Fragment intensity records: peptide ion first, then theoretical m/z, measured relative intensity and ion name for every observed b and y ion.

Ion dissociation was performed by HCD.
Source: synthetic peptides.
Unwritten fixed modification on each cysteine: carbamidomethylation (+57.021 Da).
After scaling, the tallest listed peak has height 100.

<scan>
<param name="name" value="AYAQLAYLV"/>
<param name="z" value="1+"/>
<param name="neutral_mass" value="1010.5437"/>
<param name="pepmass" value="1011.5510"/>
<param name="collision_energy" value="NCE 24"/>
<moz>235.108 306.145 434.203 465.271 547.287 578.355 618.325 706.413 777.451 781.388 894.472</moz>
<h>3 4 14 2 44 6 77 7 3 100 83</h>
<ion>"b2" "b3" "b4" "y4" "b5" "y5" "b6" "y6" "y7" "b7" "b8"</ion>
</scan>

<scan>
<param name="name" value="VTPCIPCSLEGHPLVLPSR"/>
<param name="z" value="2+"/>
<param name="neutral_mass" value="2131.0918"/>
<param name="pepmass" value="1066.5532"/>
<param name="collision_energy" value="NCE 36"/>
<moz>175.119 201.123 359.204 458.207 472.288 571.356 684.440 732.885 781.493 918.552 966.495 975.573 1104.616 1217.700 1304.732 1464.763 1561.816</moz>
<h>8 9 41 11 31 9 3 4 62 9 3 34 17 4 13 4 100</h>
<ion>"y1" "b2" "y3" "b4" "y4" "y5" "y6" "y13^2+" "y7" "y8" "y17^2+" "y9" "y10" "y11" "y12" "y13" "y14"</ion>
</scan>

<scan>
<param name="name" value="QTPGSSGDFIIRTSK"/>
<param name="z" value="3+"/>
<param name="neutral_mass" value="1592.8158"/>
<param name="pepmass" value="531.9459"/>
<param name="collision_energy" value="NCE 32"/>
<moz>147.113 230.114 234.145 335.193 359.235 432.769 490.282 491.294 518.793 562.309 604.378 605.825 634.336 682.862 717.462 733.386 864.530 979.557 1036.579 1123.611 1210.643 1267.664</moz>
<h>5 14 3 3 3 11 3 10 4 8 28 14 34 100 15 3 13 3 6 4 4 6</h>
<ion>"y1" "b2" "y2" "y3" "y6^2+" "y7^2+" "y8^2+" "y4" "y9^2+" "y10^2+" "y5" "y11^2+" "y12^2+" "y13^2+" "y6" "y14^2+" "y7" "y8" "y9" "y10" "y11" "y12"</ion>
</scan>

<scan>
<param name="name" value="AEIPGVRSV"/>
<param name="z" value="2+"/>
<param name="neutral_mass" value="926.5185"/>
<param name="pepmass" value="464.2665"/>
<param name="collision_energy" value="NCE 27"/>
<moz>201.087 307.685 314.171 364.227 517.309 614.362 727.446</moz>
<h>43 55 7 9 6 100 6</h>
<ion>"b2" "y6^2+" "b3" "y7^2+" "y5" "y6" "y7"</ion>
</scan>

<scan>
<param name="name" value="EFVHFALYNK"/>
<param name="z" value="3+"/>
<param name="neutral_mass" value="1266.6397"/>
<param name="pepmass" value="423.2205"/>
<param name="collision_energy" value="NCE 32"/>
<moz>147.113 212.613 261.156 269.155 277.118 424.219 446.737 513.246 537.303 608.340 755.409 892.468</moz>
<h>41 3 88 4 1 100 73 3 45 28 49 5</h>
<ion>"y1" "y3^2+" "y2" "y4^2+" "b2" "y3" "y7^2+" "b4" "y4" "y5" "y6" "y7"</ion>
</scan>

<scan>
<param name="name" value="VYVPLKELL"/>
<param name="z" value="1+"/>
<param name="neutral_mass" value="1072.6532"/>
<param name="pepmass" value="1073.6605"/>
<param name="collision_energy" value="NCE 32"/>
<moz>263.139 362.207 459.260 502.324 572.344 615.408 712.460 829.482 942.566</moz>
<h>35 12 9 40 4 5 100 42 25</h>
<ion>"b2" "b3" "b4" "y4" "b5" "y5" "y6" "b7" "b8"</ion>
</scan>

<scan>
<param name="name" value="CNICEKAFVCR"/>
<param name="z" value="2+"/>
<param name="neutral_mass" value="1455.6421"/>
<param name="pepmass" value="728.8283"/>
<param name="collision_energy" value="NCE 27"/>
<moz>175.119 275.081 335.150 388.165 434.218 535.250 548.196 581.286 591.792 648.813 652.324 677.238 780.419 805.333 876.370 909.461 1023.439 1069.492 1122.507 1182.576 1282.538 1296.619</moz>
<h>18 91 25 55 29 23 15 48 49 18 75 13 52 5 13 47 11 100 6 31 3 3</h>
<ion>"y1" "b2" "y2" "b3" "y3" "y8^2+" "b4" "y4" "y9^2+" "y10^2+" "y5" "b5" "y6" "b6" "b7" "y7" "b8" "y8" "b9" "y9" "b10" "y10"</ion>
</scan>

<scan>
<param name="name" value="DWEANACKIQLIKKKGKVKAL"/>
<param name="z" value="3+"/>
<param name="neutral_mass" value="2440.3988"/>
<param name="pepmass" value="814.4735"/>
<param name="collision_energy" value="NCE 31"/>
<moz>132.102 203.139 302.114 331.234 430.302 431.156 500.355 502.193 556.898 608.774 613.440 615.419 616.236 677.469 687.273 734.011 743.514 798.058 849.953 871.609 878.074 913.592 970.614 999.704 1006.132 1056.093 1070.654 1112.788 1225.872 1329.626 1353.930</moz>
<h>4 7 100 26 8 56 8 14 6 6 4 14 4 5 7 5 18 7 5 25 24 27 46 19 55 10 42 9 5 3 4</h>
<ion>"y1" "y2" "b2" "y3" "y4" "b3" "y9^2+" "b4" "y10^2+" "b10^2+" "y11^2+" "y6" "b5" "y12^2+" "b6" "y13^2+" "y7" "y14^2+" "b14^2+" "y8" "y15^2+" "y16^2+" "y17^2+" "y9" "y18^2+" "b18^2+" "y19^2+" "y10" "y11" "b11" "y12"</ion>
</scan>

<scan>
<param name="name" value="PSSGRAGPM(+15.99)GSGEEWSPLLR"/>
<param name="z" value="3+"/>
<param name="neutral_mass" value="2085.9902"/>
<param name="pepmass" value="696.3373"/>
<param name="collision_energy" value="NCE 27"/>
<moz>175.119 185.092 429.200 498.340 501.227 585.372 594.259 658.780 751.820 771.451 795.336 857.393 900.494 908.444 951.960 995.476 1086.558 1230.611 1316.554</moz>
<h>22 22 22 33 22 56 22 44 22 56 22 11 33 11 89 100 22 11 11</h>
<ion>"y1" "b2" "b9^2+" "y4" "b11^2+" "y5" "b13^2+" "b14^2+" "b15^2+" "y6" "b16^2+" "b9" "y7" "y17^2+" "y18^2+" "y19^2+" "y9" "y11" "b14"</ion>
</scan>

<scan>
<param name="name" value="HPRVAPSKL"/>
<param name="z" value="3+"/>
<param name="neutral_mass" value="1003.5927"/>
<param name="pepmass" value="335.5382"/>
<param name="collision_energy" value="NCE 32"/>
<moz>132.102 196.114 222.644 235.119 245.648 260.197 281.166 307.697 329.693 347.229 373.209 391.220 434.274 437.256 444.282 490.288 515.319 561.326 745.410</moz>
<h>80 31 3 21 12 22 99 8 37 8 35 14 15 9 11 16 5 100 12</h>
<ion>"y1" "b3^2+" "y4^2+" "b2" "b4^2+" "y2" "b5^2+" "y6^2+" "b6^2+" "y3" "b7^2+" "b3" "y8^2+" "b8^2+" "y4" "b4" "y5" "b5" "b7"</ion>
</scan>

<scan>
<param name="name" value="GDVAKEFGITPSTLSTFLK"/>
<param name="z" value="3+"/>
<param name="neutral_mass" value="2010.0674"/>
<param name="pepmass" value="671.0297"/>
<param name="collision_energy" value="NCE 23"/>
<moz>147.113 272.124 343.161 459.240 471.256 497.284 508.313 509.764 547.808 595.345 708.429 804.389 809.477 834.964 870.483 896.509 917.473 920.017 993.562 1018.520 1094.609</moz>
<h>2 3 2 5 1 100 2 34 32 7 5 12 5 1 3 7 33 1 60 32 5</h>
<ion>"y1" "b3" "b4" "b9^2+" "b5" "y9^2+" "y4" "b10^2+" "y10^2+" "y5" "y6" "b8" "y7" "y15^2+" "y16^2+" "y8" "b9" "y17^2+" "y9" "b10" "y10"</ion>
</scan>

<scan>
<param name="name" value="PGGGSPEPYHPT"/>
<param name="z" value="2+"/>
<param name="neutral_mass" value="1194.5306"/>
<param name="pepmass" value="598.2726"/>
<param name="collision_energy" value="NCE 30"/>
<moz>120.066 155.081 212.103 217.118 269.124 354.177 356.156 490.217 582.252 614.293 840.389 842.368 979.427 1041.464 1098.485</moz>
<h>18 20 11 100 8 10 25 14 15 26 40 15 51 9 23</h>
<ion>"y1" "b2" "b3" "y2" "b4" "y3" "b5" "b10^2+" "b7" "y5" "y7" "b9" "b10" "y10" "y11"</ion>
</scan>

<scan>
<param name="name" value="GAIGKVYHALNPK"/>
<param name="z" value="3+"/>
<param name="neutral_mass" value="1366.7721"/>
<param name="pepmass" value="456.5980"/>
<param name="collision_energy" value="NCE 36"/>
<moz>129.066 147.113 242.150 244.166 299.171 340.198 358.208 413.732 421.730 449.251 471.293 526.335 535.311 542.330 563.822 611.341 620.364 679.389 689.398 826.457 842.452 941.520</moz>
<h>18 30 5 100 7 23 29 10 11 6 15 7 9 54 32 2 2 38 9 5 41 18</h>
<ion>"b2" "y1" "b3" "y2" "b4" "y6^2+" "y3" "b8^2+" "y7^2+" "b9^2+" "y4" "b6" "y9^2+" "y5" "y10^2+" "b12^2+" "y11^2+" "y6" "b7" "b8" "y7" "y8"</ion>
</scan>